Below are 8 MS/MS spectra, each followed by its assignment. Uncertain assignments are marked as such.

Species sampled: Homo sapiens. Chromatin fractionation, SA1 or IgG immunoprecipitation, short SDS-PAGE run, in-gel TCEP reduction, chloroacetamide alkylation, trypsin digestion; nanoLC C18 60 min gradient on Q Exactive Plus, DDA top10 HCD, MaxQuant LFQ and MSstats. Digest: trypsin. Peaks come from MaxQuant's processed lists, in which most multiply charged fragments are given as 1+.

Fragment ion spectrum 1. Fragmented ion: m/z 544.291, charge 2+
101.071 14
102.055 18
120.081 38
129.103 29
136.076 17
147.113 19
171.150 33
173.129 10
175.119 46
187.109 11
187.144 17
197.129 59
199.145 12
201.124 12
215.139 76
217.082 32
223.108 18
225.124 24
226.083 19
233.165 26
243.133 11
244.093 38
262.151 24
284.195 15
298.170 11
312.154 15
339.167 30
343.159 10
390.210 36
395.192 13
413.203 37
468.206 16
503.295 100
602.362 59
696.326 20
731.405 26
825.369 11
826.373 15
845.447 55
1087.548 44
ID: ELNEVLQSR - 0.99
PTMs: none | Explained intensity: 54% | Protein match: Midasin (MDN1, Q9NU22)
Interpreted peaks: y1+ 175.12, y2+ 262.15, y3+ 390.21, y4+ 503.30, y5+ 602.36, y6+ 731.41, y7+ 845.45, b2+ 243.13, b2-H2O+ 225.12, b3-H2O+ 339.17, b4-H2O+ 468.21, a1+ 102.06, a2+ 215.14, internal NE-H2O 226.08, internal NE 244.09, internal NEV 343.16, imm. Q 101.07

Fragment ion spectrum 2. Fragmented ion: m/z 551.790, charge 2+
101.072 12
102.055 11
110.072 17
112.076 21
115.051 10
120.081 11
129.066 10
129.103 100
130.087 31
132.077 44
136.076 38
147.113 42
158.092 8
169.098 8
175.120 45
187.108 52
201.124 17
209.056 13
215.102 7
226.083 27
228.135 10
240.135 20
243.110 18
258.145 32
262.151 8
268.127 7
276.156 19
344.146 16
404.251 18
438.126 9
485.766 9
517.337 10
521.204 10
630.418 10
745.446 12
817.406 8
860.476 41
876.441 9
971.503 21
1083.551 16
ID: NQDDLLKEK - 0.99
PTMs: none | Explained intensity: 52% | Protein match: Kinesin-like protein KIF20B (KIF20B, Q96Q89)
Interpreted peaks: y1+ 147.11, y2+ 276.16, y3+ 404.25, y4+ 517.34, y5+ 630.42, y6+ 745.45, y7+ 860.48, b2+ 243.11, y1-H2O+ 129.10, y1-NH3+ 130.09, y2-H2O+ 258.15, y8-NH3+ 971.50, y8-H2O++ 485.77, b2-NH3+ 226.08, internal DDL 344.15, imm. Q 101.07, imm. E 102.06

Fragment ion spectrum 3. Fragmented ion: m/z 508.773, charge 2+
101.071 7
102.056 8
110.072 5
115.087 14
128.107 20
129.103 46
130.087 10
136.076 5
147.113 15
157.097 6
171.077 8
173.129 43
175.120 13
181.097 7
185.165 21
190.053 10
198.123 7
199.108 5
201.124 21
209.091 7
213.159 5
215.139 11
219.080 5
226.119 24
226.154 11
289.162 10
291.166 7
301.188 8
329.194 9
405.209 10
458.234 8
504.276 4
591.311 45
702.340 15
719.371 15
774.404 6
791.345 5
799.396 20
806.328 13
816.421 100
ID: VTPQSVNSGK - 0.99
PTMs: none | Explained intensity: 66% | Protein match: Protein MCM10 homolog (MCM10, Q7L590)
Interpreted peaks: y1+ 147.11, y3+ 291.17, y4+ 405.21, y5+ 504.28, y6+ 591.31, y7+ 719.37, y8+ 816.42, b2+ 201.12, y1-H2O+ 129.10, y1-NH3+ 130.09, y7-NH3+ 702.34, y8-NH3+ 799.40, a2+ 173.13, internal TP-H2O 181.10, internal PQ-CO 198.12, internal TP 199.11, internal PQ 226.12, imm. Q 101.07

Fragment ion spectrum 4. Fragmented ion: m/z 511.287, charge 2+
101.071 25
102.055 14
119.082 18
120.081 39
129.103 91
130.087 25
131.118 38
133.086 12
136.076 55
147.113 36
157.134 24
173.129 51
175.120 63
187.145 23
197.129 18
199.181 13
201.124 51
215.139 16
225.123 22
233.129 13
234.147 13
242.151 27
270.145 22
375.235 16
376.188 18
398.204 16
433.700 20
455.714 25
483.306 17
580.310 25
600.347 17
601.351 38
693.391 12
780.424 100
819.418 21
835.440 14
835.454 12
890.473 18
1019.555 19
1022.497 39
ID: IQSIYLER - 0.99
PTMs: none | Explained intensity: 32% | Protein match: U3 small nucleolar RNA-associated protein 18 homolog (UTP18, Q9Y5J1)
Interpreted peaks: y1+ 175.12, y4+ 580.31, y5+ 693.39, y6+ 780.42, b2+ 242.15, y7-H2O+ 890.47, b2-NH3+ 225.12, imm. Q 101.07, imm. E 102.06, imm. Y 136.08

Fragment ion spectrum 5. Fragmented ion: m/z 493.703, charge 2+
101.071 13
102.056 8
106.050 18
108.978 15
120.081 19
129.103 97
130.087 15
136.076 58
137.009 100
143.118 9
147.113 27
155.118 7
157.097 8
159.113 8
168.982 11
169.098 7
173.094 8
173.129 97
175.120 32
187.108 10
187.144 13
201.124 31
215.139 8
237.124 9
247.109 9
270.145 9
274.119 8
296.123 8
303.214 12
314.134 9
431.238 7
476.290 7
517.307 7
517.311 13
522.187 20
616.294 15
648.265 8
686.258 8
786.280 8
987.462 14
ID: not identified

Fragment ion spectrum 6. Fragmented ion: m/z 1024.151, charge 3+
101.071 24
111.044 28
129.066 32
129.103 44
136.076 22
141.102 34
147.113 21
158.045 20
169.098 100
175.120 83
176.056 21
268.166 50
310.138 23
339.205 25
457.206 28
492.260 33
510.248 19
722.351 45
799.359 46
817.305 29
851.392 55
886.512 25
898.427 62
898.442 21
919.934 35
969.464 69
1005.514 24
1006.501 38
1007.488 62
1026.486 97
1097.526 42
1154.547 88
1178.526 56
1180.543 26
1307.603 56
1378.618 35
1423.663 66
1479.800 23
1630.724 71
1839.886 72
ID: (ac)-ADGKGDAAAVAGAGAEAPAVAGAGDGVETESMVR - 0.90
PTMs: acetylation on the N-terminus | Explained intensity: 59% | Protein match: Zinc finger protein Rlf (RLF, Q13129)
Interpreted peaks: y1+ 175.12, y4+ 492.26, y6+ 722.35, y7+ 851.39, y9+ 1007.49, y13+ 1307.60, y14+ 1378.62, b9+ 799.36, b10+ 898.43, b11+ 969.46, b12+ 1026.49, b13+ 1097.53, b14+ 1154.55, internal AG-CO 101.07, internal AG 129.07, internal AP-CO 141.10, internal AP 169.10, internal PAV 268.17, internal APAV 339.21

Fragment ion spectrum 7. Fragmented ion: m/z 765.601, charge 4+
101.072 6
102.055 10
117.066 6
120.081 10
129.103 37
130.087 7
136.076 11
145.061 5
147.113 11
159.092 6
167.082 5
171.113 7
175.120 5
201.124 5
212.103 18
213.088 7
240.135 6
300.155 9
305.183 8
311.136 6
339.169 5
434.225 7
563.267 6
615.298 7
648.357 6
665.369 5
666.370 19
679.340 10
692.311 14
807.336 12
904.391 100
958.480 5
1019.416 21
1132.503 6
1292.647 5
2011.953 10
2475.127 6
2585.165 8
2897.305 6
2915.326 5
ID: SGPNTQNEDIEKEVKEEIDPDEEESAK - 0.90
PTMs: none | Explained intensity: 69% | Protein match: Ribosome biogenesis protein BMS1 homolog (BMS1, Q14692)
Interpreted peaks: y1+ 147.11, y3+ 305.18, y4+ 434.23, y5+ 563.27, y6+ 692.31, y7+ 807.34, y8+ 904.39, y9+ 1019.42, y10+ 1132.50, y21+ 2475.13, y25+ 2915.33, b2+ 145.06, y1-H2O+ 129.10, y1-NH3+ 130.09, y2-NH3+ 201.12, y22-H2O+ 2585.17, y25-H2O+ 2897.31, a2+ 117.07, internal PN 212.10, internal DP 213.09, imm. Q 101.07, imm. E 102.06

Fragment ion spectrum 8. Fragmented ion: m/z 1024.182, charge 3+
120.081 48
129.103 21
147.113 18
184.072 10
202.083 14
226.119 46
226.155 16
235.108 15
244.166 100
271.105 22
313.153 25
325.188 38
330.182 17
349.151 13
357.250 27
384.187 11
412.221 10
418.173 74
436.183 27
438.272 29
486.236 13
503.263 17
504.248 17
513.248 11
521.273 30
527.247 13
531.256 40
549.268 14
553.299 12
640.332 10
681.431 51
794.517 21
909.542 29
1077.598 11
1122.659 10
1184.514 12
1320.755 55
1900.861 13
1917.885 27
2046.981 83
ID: FSNSIPQSQTGNSETATPTNVDLPQVIPK - 0.90
PTMs: none | Explained intensity: 75% | Protein match: 28S rRNA (cytosine(4447)-C(5))-methyltransferase (NOP2, P46087)
Interpreted peaks: y1+ 147.11, y2+ 244.17, y3+ 357.25, y6+ 681.43, y7+ 794.52, y8+ 909.54, y10+ 1122.66, y12+ 1320.76, b2+ 235.11, b3+ 349.15, b4+ 436.18, b5+ 549.27, y1-H2O+ 129.10, y2-H2O+ 226.16, b4-H2O+ 418.17, b5-H2O+ 531.26, a5+ 521.27, internal SN-H2O 184.07, internal SN 202.08, internal PQ 226.12, internal PQS 313.15, internal PQV 325.19, internal NSIP 412.22, internal LPQV 438.27, internal PTNVD 527.25, internal PTNVDL 640.33, imm. F 120.08